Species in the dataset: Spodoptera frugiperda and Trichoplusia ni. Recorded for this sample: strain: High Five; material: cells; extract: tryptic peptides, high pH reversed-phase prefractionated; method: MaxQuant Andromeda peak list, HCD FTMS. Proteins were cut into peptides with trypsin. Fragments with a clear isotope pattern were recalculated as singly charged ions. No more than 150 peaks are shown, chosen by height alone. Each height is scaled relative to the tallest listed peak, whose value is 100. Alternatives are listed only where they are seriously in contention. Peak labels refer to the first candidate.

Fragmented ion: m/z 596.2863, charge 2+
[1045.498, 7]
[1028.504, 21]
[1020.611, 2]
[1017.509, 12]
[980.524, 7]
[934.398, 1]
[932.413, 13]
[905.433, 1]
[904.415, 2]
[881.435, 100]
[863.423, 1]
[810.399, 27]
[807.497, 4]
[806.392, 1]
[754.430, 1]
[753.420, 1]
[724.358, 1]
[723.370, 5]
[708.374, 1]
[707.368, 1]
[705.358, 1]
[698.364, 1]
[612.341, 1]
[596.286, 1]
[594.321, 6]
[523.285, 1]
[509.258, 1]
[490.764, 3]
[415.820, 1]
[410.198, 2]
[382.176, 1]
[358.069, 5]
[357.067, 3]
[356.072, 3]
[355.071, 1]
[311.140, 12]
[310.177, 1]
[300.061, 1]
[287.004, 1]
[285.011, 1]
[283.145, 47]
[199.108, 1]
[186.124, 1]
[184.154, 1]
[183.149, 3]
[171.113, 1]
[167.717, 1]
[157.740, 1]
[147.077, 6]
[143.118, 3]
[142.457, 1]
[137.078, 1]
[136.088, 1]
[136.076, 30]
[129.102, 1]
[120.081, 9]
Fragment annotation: none made
ID: no reliable match
Neutral mass: 1190.558 Da